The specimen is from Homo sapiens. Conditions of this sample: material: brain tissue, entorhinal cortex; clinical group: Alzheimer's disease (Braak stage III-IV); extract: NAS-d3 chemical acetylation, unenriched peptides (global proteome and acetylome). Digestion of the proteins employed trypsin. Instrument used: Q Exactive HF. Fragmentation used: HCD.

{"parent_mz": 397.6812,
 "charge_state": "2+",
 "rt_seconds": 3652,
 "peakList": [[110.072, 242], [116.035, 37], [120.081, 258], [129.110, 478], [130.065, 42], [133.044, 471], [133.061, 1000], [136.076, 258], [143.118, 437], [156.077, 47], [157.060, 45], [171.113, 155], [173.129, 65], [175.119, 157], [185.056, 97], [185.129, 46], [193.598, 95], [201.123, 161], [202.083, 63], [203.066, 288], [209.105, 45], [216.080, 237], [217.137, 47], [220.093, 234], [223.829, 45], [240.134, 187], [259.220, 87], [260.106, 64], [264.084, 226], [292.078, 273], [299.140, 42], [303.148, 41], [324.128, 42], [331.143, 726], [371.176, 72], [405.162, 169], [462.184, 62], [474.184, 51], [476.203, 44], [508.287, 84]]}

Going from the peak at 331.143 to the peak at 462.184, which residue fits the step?
Peak-to-peak difference 131.041; matches methionine (M), residue mass 131.040.

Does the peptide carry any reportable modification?
Yes, carbamidomethylation on C3.

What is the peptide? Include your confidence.
AVC[Carbamidomethyl]MLSN
Confidence: 95%

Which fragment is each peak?
116.035	y1-NH3
133.044	imm C(cam)
133.061	y1
143.118	a2
171.113	b2
173.129	internal-LS-CO
201.123	internal-LS
202.083	y2-H2O
203.066	y2-NH3
220.093	y2
260.106	internal-VC[Carbamidomethyl]
264.084	internal-C[Carbamidomethyl]M-CO
292.078	internal-C[Carbamidomethyl]M
303.148	a3
331.143	b3
405.162	internal-C[Carbamidomethyl]ML
462.184	b4

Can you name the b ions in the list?
b2, b3 and b4.